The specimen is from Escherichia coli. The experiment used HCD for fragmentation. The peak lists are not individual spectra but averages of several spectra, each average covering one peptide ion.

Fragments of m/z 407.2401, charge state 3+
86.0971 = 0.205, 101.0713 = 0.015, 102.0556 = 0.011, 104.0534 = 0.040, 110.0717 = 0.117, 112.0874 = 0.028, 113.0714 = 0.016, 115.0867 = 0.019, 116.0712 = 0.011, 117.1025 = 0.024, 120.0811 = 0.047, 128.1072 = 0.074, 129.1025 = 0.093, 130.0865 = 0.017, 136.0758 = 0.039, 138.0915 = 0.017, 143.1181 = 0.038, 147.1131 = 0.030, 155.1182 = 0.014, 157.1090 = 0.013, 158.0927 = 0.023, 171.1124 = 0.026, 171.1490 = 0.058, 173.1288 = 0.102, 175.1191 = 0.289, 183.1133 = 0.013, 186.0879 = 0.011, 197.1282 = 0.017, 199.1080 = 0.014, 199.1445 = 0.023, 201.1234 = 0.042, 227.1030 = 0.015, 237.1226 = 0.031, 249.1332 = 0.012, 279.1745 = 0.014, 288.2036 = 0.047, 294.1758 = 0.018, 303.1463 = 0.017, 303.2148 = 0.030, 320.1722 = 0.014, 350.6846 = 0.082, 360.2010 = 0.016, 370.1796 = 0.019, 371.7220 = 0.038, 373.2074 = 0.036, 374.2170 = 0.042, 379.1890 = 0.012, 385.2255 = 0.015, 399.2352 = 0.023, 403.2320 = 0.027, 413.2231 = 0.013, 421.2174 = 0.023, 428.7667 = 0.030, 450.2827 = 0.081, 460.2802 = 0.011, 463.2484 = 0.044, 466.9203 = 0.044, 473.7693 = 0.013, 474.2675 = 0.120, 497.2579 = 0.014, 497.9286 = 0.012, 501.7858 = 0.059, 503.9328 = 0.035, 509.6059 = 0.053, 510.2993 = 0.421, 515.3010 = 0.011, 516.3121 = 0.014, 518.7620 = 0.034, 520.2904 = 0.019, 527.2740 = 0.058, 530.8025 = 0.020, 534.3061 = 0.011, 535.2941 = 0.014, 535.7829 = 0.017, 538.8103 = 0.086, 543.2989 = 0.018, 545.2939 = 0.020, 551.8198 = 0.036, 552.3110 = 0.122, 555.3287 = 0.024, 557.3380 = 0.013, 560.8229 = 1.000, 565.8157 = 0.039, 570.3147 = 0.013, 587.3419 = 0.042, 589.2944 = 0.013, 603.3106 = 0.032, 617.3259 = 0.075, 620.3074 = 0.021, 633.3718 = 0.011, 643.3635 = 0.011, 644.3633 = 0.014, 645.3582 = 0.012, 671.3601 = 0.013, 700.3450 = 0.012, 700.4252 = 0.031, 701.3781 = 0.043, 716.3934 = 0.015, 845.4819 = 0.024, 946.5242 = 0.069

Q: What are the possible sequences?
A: VTYRIHFKR
Estimated confidence: 0.99

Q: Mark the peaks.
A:
- y(1), 175.1191
- y(2), 303.2148
- y(3), 450.2827
- y(4), 587.3419
- y(4)(2+), 294.1758
- y(5), 700.4252
- y(6)(2+), 428.7667
- y(7)(2+), 510.2993
- y(8)(2+), 560.8229
- y(8)(3+), 374.2170
- b(2), 201.1234
- b(4), 520.2904
- b(5), 633.3718
- y(1)-H2O, 157.1090
- y(1)-NH3, 158.0927
- y(4)-NH3, 570.3147
- y(7)-NH3(2+), 501.7858
- y(8)-H2O(2+), 551.8198
- y(8)-NH3(2+), 552.3110
- b(2)-H2O, 183.1133
- a(2), 173.1288
- internal YR, 320.1722
- internal HFK, 413.2231
- internal TYR, 421.2174
- internal TYRI, 534.3061
- imm L/I, 86.0971
- imm H, 110.0717
- imm R-NH3, 112.0874
- imm F, 120.0811
- imm Y, 136.0758